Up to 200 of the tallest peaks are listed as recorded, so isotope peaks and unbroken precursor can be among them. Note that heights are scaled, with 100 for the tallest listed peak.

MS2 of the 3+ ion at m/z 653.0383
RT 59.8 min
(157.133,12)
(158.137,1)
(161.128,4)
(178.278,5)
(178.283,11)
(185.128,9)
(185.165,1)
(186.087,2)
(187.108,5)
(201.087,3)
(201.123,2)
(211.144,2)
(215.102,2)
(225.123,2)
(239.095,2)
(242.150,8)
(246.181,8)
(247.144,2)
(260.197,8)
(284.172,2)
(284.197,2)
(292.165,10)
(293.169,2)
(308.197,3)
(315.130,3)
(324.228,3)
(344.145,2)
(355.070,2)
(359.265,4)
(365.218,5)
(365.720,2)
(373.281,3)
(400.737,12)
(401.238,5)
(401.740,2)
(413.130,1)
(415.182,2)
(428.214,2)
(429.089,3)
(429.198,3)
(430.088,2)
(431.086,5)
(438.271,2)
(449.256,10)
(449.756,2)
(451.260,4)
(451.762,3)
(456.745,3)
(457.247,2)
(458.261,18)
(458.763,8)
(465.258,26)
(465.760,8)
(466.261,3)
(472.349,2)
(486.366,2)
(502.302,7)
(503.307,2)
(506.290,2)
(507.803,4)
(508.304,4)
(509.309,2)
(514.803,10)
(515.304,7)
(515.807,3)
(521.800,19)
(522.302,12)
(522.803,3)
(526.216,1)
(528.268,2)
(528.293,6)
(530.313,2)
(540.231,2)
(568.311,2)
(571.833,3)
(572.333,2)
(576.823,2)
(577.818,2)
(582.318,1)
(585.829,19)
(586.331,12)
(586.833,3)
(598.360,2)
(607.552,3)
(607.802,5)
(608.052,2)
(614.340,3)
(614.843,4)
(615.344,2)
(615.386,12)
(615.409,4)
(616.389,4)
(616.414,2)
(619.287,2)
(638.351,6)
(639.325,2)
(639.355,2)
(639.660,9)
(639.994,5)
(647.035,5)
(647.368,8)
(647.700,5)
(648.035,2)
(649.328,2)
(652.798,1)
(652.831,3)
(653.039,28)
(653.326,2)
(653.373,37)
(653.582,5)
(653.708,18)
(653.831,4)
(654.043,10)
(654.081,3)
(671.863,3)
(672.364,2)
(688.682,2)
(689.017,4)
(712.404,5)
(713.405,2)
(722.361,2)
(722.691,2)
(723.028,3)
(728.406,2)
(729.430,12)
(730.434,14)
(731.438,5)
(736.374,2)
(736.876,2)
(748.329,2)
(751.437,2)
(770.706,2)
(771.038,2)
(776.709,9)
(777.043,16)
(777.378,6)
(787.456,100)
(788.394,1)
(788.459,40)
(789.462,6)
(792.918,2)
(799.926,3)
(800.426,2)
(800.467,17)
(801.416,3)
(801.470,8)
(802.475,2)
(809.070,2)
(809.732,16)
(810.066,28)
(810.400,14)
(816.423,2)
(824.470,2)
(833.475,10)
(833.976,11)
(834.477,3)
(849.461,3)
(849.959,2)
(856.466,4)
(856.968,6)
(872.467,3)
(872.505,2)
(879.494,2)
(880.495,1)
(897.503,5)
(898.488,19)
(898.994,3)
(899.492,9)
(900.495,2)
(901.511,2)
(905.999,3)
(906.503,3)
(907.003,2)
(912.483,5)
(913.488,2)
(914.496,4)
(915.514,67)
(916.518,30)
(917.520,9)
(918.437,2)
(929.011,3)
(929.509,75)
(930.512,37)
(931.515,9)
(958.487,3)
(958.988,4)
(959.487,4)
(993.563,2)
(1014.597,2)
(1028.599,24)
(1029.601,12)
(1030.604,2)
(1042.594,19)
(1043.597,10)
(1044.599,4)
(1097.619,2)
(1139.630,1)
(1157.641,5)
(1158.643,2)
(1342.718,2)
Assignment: SQEVKLPFAVNEIEILK (0.75)
Peak labels:
m/z 260.197: y2
m/z 373.281: y3
m/z 615.409: y5
m/z 1028.599: y9
m/z 514.803: y9^2+
m/z 929.509: b8
m/z 465.258: b8^2+
m/z 792.918: b14^2+
m/z 849.461: b15^2+
m/z 905.999: b16^2+
m/z 506.290: y9-NH3^2+
m/z 912.483: b8-NH3
m/z 456.745: b8-NH3^2+
m/z 901.511: a8
m/z 647.035: prec-H2O^3+
m/z 647.368: prec-NH3^3+
m/z 653.039: prec^3+
m/z 457.247: b8-NH3^2+ M+1
m/z 465.760: b8^2+ M+1
m/z 466.261: b8^2+ M+2
m/z 515.304: y9^2+ M+1
m/z 515.807: y9^2+ M+2
m/z 616.414: y5 M+1
m/z 647.700: prec-NH3^3+ M+1
m/z 648.035: prec-NH3^3+ M+2
m/z 653.373: prec^3+ M+1
m/z 653.708: prec^3+ M+2
m/z 654.043: prec^3+ M+3
m/z 849.959: b15^2+ M+1
m/z 906.503: b16^2+ M+1
m/z 907.003: b16^2+ M+2
m/z 913.488: b8-NH3 M+1
m/z 930.512: b8 M+1
m/z 931.515: b8 M+2
m/z 1029.601: y9 M+1
m/z 1030.604: y9 M+2

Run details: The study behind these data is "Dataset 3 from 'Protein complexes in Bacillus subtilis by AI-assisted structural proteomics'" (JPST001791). The sample was taken from Bacillus subtilis subsp. subtilis str. 168. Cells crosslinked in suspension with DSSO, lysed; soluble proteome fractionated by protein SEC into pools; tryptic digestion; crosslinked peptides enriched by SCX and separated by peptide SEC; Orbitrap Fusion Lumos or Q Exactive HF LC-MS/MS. The sample: strain: 168; material: cells, soluble proteome; treatment: in-cell crosslinking with DSSO; extract: crosslinked peptides enriched by cation exchange and size exclusion chromatography. Cleavage enzyme: trypsin. The mass spectrometer used for acquisition was Orbitrap Fusion Lumos.